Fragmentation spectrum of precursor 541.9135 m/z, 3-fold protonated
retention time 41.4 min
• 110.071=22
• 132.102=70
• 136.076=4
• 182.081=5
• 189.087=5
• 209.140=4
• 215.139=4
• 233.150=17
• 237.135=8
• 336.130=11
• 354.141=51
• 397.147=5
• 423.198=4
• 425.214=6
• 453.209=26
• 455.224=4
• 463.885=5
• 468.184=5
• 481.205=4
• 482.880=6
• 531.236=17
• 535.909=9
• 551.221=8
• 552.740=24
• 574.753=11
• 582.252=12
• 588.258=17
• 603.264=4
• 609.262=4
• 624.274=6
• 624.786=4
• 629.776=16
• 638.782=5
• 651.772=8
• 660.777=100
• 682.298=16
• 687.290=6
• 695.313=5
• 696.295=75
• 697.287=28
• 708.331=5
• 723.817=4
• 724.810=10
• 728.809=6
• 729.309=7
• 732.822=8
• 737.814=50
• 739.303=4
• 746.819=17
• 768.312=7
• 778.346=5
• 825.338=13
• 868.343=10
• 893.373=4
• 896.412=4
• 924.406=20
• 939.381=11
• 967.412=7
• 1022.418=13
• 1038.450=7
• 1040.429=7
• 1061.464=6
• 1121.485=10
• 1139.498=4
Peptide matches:
1) SEHVEDAGVHSGDATL [high, 99%]
Mods: none | Chemical formula: C66H102N20O28 | Theoretical neutral mass: 1622.7172 Da | Precursor mass error: +0.9 ppm | Share of listed intensity explained: 68% | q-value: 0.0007 | Source protein: Carbamoyl-phosphate synthase [ammonia], mitochondrial (CPS1, P31327) | Protein's organism: Homo sapiens | Order not shown by the fragments: S1-H3, D6-A7
Annotated peaks: y1 at 132.102, y2 at 233.150, b3 at 354.141, b4 at 453.209, b5 at 582.252, b7 at 768.312, b8 at 825.338, b9 at 924.406, b10 at 1061.464, b10^2 at 531.236, b11^2 at 574.753, b12^2 at 603.264, b13^2 at 660.777, b14^2 at 696.295, b15^2 at 746.819, y2-H2O at 215.139, y10-H2O^2 at 455.224, b3-H2O at 336.130, b13-H2O^2 at 651.772, b14-H2O^2 at 687.290, b15-H2O^2 at 737.814, a2 at 189.087, a4 at 425.214, a9 at 896.412, parent-H2O^3 at 535.909, internal-HV-CO at 209.140, internal-HV at 237.135, internal-HSGD at 397.147, internal-HVED at 481.205, immonium H at 110.071

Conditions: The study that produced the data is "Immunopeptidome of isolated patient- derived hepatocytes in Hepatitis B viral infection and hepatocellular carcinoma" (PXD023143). The biological source of the sample is Homo sapiens. HLA-I immunoprecipitation from isolated hepatocytes; peptides eluted with 0.15% TFA, 10 kDa filtered, C18/HLB desalted; nanoLC (50 cm C18, 2 h gradient) on Orbitrap Fusion Lumos, positive mode, DDA with HCD fragmentation. Conditions of this sample: extract: HLA-I bound peptides (immunoprecipitation). Which protease was used? None; the peptides were measured undigested. MS instrument: Orbitrap Fusion Lumos | fragmentation: HCD.